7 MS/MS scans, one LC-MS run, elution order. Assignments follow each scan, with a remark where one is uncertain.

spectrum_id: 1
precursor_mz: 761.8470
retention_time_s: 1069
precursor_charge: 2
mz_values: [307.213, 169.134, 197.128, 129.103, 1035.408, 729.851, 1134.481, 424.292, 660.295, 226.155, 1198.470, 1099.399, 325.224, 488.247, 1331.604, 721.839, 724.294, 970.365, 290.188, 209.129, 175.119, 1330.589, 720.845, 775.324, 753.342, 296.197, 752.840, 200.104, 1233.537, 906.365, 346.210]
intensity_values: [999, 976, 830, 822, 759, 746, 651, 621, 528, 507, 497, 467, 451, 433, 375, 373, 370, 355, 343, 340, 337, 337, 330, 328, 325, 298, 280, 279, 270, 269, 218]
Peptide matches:
- KPVVEMDGDEM(ox)TR, firm
Chemical formula: C61H103N17O24S2; Backbone bonds with an ion: 6 of 12; Observed mass: 1521.679 Da; Cleavage: one end was not made by the enzyme; Order taken from the database: K1-P2, M6-D7, G8-T12
Peak assignments:
| m/z | ion |
|---|---|
| 169.134 | PV-CO internal |
| 175.119 | y1+ |
| 197.128 | PV internal |
| 209.129 | b2-NH3+ |
| 226.155 | b2+ |
| 296.197 | PVV internal |
| 307.213 | b3-H2O+ |
| 325.224 | b3+ |
| 424.292 | b4+ |
| 488.247 | y4-CH4SO+ |
| 660.295 | y6-CH4SO+ |
| 724.294 | y6+ |
| 729.851 | precursor-CH4SO++ |
| 752.840 | precursor-H2O++ |
| 753.342 | precursor-NH3++ |
| 775.324 | y7-CH4SO+ |
| 906.365 | y8-CH4SO+ |
| 970.365 | y8+ |
| 1035.408 | y9-CH4SO+ |
| 1099.399 | y9+ |
| 1134.481 | y10-CH4SO+ |
| 1198.470 | y10+ |
| 1233.537 | y11-CH4SO+ |
| 1330.589 | y12-CH4SO+ |
| 1331.604 | y12-CH4SO+ isotope |

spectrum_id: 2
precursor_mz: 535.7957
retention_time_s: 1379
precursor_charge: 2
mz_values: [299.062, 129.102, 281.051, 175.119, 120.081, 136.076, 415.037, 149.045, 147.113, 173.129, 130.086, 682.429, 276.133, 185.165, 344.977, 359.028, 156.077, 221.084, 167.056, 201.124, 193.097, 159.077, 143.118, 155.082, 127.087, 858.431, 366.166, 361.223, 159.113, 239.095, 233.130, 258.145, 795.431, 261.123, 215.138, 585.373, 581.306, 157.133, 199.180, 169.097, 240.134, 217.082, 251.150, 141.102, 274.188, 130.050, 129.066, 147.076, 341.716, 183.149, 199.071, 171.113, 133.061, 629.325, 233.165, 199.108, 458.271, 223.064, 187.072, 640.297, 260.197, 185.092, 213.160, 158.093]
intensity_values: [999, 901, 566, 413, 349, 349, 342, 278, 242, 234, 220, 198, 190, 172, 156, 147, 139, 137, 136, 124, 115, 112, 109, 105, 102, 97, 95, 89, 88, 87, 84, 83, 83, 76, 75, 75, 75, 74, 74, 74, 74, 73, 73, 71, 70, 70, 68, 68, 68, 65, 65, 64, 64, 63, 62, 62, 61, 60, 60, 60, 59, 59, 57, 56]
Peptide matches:
- VLAAEEPSVR, fair
Observed mass: 1069.577 Da
Peak assignments:
| m/z | ion |
|---|---|
| 158.093 | y1-NH3+ |
| 175.119 | y1+ |
| 185.165 | a2+ |
| 213.160 | b2+ |
| 274.188 | y2+ |
| 361.223 | y3+ |
| 458.271 | y4+ |
| 858.431 | y8+ |

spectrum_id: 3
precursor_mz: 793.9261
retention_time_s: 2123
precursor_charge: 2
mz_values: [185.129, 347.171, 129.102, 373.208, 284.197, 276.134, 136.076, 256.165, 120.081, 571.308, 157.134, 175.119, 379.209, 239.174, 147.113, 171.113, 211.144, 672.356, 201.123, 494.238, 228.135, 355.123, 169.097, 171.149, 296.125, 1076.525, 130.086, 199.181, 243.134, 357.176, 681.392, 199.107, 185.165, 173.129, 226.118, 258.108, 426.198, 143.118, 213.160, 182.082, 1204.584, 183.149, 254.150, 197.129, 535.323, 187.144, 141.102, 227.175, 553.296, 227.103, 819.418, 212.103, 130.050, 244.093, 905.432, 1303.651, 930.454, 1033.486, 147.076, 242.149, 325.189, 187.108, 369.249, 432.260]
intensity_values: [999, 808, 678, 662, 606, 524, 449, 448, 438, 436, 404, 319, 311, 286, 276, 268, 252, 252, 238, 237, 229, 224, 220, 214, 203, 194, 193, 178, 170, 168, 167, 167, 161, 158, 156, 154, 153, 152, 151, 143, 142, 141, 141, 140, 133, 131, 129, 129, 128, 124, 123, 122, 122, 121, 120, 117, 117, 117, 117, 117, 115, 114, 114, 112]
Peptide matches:
- IAVVQEQFTPTPEK, firm
Chemical formula: C72H115N17O23; Backbone bonds with an ion: 9 of 13; Observed mass: 1585.838 Da; Cleavage: one end was not made by the enzyme; Order taken from the database: I1-A2, E6-Q7, P10-T11, P12-E13
Peak assignments:
| m/z | ion |
|---|---|
| 120.081 | Imm-F |
| 129.102 | y1-H2O+ |
| 130.086 | y1-NH3+ |
| 147.113 | y1+ |
| 157.134 | a2+ |
| 185.129 | b2+ |
| 284.197 | b3+ |
| 357.176 | VQE internal |
| 373.208 | y3+ |
| 553.296 | y5-H2O+ |
| 571.308 | y5+ |
| 672.356 | y6+ |
| 819.418 | y7+ |
| 930.454 | y8-NH3+ |
| 1076.525 | y9+ |
| 1204.584 | y10+ |
| 1303.651 | y11+ |

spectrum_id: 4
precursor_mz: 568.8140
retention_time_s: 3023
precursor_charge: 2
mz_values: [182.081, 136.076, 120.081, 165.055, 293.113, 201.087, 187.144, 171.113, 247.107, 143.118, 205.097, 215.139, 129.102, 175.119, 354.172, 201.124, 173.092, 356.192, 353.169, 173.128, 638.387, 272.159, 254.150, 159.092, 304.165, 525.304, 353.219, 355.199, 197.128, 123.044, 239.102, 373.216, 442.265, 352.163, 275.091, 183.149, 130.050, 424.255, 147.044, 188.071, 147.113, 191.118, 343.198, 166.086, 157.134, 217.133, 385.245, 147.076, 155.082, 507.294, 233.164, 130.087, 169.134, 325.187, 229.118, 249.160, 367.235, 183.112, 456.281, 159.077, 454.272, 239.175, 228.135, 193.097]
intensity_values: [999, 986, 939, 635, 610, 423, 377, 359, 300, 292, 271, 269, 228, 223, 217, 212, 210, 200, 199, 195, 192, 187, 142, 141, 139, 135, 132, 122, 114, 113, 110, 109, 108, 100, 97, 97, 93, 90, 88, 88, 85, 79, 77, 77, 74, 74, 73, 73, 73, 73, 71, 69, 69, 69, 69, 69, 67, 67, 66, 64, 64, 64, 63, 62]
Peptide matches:
- VALTGLTVAEY, fair
Observed mass: 1135.613 Da
Peak assignments:
| m/z | ion |
|---|---|
| 136.076 | Imm-Y |
| 143.118 | a2+ |
| 171.113 | b2+ |
| 182.081 | y1+ |
| 254.150 | LTG-H2O internal |
| 272.159 | LTG internal |
| 293.113 | y2-H2O+ |
| 343.198 | ALTG internal |
| 367.235 | b4-H2O+ |
| 385.245 | b4+ |
| 424.255 | b5-H2O+ |
| 442.265 | b5+ |
| 638.387 | b7-H2O+ |

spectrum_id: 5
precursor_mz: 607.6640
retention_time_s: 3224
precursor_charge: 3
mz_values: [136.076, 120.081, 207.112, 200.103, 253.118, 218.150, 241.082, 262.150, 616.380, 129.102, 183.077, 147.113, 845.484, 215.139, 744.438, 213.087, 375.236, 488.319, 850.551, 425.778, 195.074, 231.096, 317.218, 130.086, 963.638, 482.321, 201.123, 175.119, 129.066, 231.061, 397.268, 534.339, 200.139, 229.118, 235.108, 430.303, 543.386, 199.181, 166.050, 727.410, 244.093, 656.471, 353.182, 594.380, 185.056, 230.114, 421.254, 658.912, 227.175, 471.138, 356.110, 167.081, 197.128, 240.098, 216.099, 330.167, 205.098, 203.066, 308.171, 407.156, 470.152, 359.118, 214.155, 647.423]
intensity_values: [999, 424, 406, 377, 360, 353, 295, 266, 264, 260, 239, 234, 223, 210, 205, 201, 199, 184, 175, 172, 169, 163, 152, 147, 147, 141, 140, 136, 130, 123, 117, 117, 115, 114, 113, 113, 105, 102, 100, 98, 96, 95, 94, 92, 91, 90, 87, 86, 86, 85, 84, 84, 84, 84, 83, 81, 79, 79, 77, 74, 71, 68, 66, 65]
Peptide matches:
- EEDDQQLLGHLLLVAK, firm
Chemical formula: C80H133N21O27; Backbone bonds with an ion: 9 of 15; Observed mass: 1819.970 Da; Cleavage: one end was not made by the enzyme; Order taken from the database: E1-L7
Peak assignments:
| m/z | ion |
|---|---|
| 129.102 | y1-H2O+ |
| 130.086 | y1-NH3+ |
| 147.113 | y1+ |
| 200.139 | y2-H2O+ |
| 201.123 | y2-NH3+ |
| 218.150 | y2+ |
| 231.096 | a2+ |
| 241.082 | b2-H2O+ |
| 308.171 | LGH internal |
| 317.218 | y3+ |
| 356.110 | b3-H2O+ |
| 359.118 | DDQ internal |
| 397.268 | y7++ |
| 421.254 | LLGH internal |
| 425.778 | y8++ |
| 430.303 | y4+ |
| 471.138 | b4-H2O+ |
| 482.321 | y9++ |
| 543.386 | y5+ |
| 594.380 | y11-NH3++ |
| 656.471 | y6+ |
| 850.551 | y8+ |
| 963.638 | y9+ |

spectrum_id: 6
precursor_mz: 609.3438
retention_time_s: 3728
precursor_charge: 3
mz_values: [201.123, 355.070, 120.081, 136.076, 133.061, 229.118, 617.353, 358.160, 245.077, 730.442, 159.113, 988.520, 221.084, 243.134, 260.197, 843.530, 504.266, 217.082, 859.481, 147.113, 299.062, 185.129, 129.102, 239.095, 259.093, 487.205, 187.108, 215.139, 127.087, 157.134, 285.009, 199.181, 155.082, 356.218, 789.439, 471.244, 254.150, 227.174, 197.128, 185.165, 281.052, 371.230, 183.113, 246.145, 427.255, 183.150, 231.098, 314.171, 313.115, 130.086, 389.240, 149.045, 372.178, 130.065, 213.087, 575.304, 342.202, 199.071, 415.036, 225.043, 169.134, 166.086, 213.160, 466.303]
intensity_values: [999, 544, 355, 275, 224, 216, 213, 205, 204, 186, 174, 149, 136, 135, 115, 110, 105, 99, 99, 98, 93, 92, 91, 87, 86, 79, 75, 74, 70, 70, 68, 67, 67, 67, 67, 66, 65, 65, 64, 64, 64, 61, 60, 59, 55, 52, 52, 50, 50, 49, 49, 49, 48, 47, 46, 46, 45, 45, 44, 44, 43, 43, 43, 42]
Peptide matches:
- GPVLVVLETETLDEAIK, good
Chemical formula: C82H140N18O28; Backbone bonds with an ion: 7 of 16; Observed mass: 1825.010 Da; Cleavage: one end was not made by the enzyme; Order taken from the database: G1-P2, L4-V5, V6-E10, T11-L12, D13-A15
Peak assignments:
| m/z | ion |
|---|---|
| 127.087 | a2+ |
| 129.102 | y1-H2O+ |
| 130.086 | y1-NH3+ |
| 147.113 | y1+ |
| 155.082 | b2+ |
| 254.150 | b3+ |
| 260.197 | y2+ |
| 466.303 | b5+ |
| 575.304 | y5+ |
| 789.439 | y7+ |

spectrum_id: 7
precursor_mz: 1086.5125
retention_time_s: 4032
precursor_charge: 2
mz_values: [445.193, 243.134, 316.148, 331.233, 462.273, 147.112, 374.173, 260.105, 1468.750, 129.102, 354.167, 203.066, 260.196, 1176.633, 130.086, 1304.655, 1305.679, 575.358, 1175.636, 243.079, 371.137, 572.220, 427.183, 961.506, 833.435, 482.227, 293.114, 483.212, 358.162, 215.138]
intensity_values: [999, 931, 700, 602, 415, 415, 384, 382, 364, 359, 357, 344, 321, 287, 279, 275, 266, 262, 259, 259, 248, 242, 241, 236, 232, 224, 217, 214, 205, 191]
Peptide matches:
- SDLEMQYETLQEELMALK picked at isotope +1, fair
- SDLEMQ(deam)YETLQEELMALK, speculative
Observed mass: 2171.010 Da (M+1 peak)
Peak assignments (top candidate):
| m/z | ion |
|---|---|
| 129.102 | y1-H2O+ |
| 130.086 | y1-NH3+ |
| 147.112 | y1+ |
| 203.066 | b2+ |
| 215.138 | TL internal |
| 243.134 | LE internal |
| 260.105 | MQ internal |
| 260.196 | y2+ |
| 293.114 | YE internal |
| 316.148 | b3+ |
| 331.233 | y3+ |
| 358.162 | DLE internal |
| 374.173 | LEM internal |
| 427.183 | b4-H2O+ |
| 445.193 | b4+ |
| 462.273 | y4+ |
| 575.358 | y5+ |
| 833.435 | y7+ |
| 961.506 | y8+ |
| 1175.636 | y10+ |
| 1176.633 | y10+ isotope |
| 1304.655 | y11+ |

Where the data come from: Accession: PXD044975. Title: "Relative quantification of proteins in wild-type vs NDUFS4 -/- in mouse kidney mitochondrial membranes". The sample derives from Mus musculus. Sample conditions: material: kidney mitochondrial membranes; genotype: Ndufs4 knockout (-/-); health: Leigh syndrome model; time: age 4-5 weeks. The peptides come from proteins digested with trypsin. Instrument = Q Exactive HF; fragmentation = HCD.